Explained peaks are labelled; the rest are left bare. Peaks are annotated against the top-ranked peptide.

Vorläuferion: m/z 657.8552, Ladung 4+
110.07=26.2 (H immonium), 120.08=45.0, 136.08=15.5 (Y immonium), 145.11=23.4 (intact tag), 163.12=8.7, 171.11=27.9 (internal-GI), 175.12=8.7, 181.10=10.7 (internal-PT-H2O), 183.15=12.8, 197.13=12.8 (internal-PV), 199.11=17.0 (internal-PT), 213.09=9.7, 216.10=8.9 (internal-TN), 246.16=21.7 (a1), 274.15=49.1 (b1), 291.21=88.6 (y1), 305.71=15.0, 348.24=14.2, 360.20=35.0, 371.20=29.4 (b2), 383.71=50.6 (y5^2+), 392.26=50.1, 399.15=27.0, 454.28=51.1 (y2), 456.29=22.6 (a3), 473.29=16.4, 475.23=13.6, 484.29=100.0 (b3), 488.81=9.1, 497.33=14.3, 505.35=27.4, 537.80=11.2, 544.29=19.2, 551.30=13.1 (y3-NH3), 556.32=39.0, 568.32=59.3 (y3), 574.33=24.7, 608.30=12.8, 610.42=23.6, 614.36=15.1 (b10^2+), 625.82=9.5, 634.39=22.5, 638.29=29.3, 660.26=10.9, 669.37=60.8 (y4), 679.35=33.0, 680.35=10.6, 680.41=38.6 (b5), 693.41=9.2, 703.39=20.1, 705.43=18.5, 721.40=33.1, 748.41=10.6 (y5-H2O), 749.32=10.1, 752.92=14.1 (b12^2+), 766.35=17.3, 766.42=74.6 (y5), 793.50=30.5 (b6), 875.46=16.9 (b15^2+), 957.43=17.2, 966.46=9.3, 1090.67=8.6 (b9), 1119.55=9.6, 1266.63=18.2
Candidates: {"[iTRAQ4plex]-EPIPVLPTVHYNMGGIPTNYK[iTRAQ4plex]": "99%"}
Precursor mass error: -4.1 ppm
Explained intensity: 56%
Backbone bonds with an ion: 14 of 20
Stretches of unproven order: P4-V5, P7-V9, Y11-N12, M13-G15

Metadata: The specimen is from Mus musculus. Conditions of this sample: material: sperm; itraq mix: Cmtm4 knockout and wild type. The protease used was trypsin. The mass spectrometer used for acquisition was Q Exactive.